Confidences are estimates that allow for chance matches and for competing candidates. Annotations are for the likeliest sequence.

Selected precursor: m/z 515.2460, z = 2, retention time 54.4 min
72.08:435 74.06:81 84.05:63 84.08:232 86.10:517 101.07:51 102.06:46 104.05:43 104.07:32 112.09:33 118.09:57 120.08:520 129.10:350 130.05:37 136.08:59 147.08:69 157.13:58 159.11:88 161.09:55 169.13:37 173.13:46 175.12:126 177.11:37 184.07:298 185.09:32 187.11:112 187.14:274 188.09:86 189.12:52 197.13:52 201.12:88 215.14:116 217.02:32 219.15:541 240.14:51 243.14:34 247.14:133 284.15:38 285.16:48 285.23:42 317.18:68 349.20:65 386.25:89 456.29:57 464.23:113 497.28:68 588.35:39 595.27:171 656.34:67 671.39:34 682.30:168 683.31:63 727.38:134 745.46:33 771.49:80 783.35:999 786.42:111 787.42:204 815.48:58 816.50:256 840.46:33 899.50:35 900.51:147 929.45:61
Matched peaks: 175.12: y1 +R, 464.23: y4 +MTG, 595.27: y5 +M, 682.30: y6 +S, 783.35: y7 +T, 247.14: b2 +FV, 219.15: a2, 72.08: Imm-V, 74.06: Imm-T, 104.05: Imm-M, 112.09: Imm-R-17, 120.08: Imm-F
Top hit: FVTSMMTGR (99%)
Molecular formula: C43H72N12O13S2 | Precursor mass error: -0.8 ppm | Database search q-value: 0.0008 | Measured neutral mass: 1028.477 Da | Order not shown by the fragments: F1-V2, M6-G8

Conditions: organism=Homo sapiens. Sample conditions: extract: MHC class I immunoprecipitated peptides. Protease treatment was omitted before the peptides were measured. MS instrument: orbitrap.